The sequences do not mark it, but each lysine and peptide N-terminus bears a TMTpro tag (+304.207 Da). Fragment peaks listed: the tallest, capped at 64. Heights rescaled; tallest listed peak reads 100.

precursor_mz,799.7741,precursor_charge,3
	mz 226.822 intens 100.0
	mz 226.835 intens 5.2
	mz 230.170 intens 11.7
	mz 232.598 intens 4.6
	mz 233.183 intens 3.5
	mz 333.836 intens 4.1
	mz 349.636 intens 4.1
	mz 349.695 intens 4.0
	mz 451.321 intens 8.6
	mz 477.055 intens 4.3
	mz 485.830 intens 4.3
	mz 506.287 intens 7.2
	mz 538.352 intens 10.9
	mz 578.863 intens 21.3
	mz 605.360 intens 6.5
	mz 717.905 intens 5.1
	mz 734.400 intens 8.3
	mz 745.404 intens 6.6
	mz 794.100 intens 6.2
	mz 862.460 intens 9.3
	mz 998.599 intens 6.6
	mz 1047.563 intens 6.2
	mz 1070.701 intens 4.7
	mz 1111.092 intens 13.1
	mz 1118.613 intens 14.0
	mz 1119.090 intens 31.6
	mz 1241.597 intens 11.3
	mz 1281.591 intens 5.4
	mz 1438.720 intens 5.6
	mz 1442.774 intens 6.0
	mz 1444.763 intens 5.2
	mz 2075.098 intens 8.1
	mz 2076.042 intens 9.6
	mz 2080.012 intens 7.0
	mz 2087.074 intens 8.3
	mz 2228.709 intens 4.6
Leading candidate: SNVEQTYDGEKSK (prob. 99%)
Elemental formula: C85[13C]21H172N20[15N]6O35; Precursor mass error: -0.0 ppm; Intensity explained: 27%; Bonds covered: 9 of 12; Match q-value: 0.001; Organism: Bdellovibrio bacteriovorus; Order not shown by the fragments: S1-N2, Y7-D8, G9-E10
Peak identities:
y1	451.321
y2	538.352
y3^2+	485.830
y5^2+	578.863
y7^2+	717.905
b2	506.287
b3	605.360
b4	734.400
b5	862.460
b8	1241.597
b9-17	1281.591
prec-17^3+	794.100

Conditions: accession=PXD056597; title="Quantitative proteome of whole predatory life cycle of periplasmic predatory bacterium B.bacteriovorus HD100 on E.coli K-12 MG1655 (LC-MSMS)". Organism of origin: Bdellovibrio bacteriovorus HD100. The sample: strain: HD100 and K-12 MG1655; material: cell pellet; genotype: wild type; medium: Ca/HEPES buffer. Proteolytic enzyme: trypsin. Measurements were performed with Orbitrap Fusion Lumos as the instrument.